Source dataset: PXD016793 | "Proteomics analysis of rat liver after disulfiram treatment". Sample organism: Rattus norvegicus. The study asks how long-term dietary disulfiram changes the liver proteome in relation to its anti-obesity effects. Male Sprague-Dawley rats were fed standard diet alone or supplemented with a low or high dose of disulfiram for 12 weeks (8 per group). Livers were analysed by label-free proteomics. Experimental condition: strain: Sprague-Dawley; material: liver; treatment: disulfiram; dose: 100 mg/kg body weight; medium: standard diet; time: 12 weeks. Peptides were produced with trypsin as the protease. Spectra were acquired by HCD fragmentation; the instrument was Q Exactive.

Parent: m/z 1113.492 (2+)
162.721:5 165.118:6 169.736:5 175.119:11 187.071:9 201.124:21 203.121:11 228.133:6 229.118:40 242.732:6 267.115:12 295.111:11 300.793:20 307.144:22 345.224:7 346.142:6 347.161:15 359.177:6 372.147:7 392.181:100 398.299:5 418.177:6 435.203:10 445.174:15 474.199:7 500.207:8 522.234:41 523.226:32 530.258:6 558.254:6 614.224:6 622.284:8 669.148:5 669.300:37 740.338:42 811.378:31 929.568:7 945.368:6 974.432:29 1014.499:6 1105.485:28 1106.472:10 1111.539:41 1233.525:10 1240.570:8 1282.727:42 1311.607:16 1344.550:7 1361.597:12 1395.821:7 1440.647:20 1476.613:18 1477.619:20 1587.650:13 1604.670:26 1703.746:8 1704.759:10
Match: DLYMVQDQQMYAAFSQC[+57.0215]K (secure, 99%)
Mods: carbamidomethylation on C17 | Formula: C96H144N24O31S3 | Monoisotopic mass: 2224.9591 Da | Explained intensity: 66% | Bond coverage: 15 of 17 | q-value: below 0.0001 | Taxon: Rattus norvegicus | Residues the ladder does not order: D1-L2, C17-K18
Peak assignments:
201.124 → a_2
228.133 → int(VQ)
229.118 → b_2
267.115 → int(YM-CO)
295.111 → int(YM)
307.144 → y_2
359.177 → int(MVQ)
392.181 → b_3
418.177 → y_3-NH3
435.203 → y_3
474.199 → int(MVQD)
500.207 → int(QDQQ)
522.234 → y_4
523.226 → b_4
622.284 → b_5
669.300 → y_5
740.338 → y_6
811.378 → y_7
974.432 → y_8
1105.485 → y_9
1233.525 → y_10
1344.550 → y_11-NH3
1361.597 → y_11
1476.613 → y_12
1477.619 → y_12 13C
1587.650 → y_13-NH3
1604.670 → y_13
1703.746 → y_14
1704.759 → b_14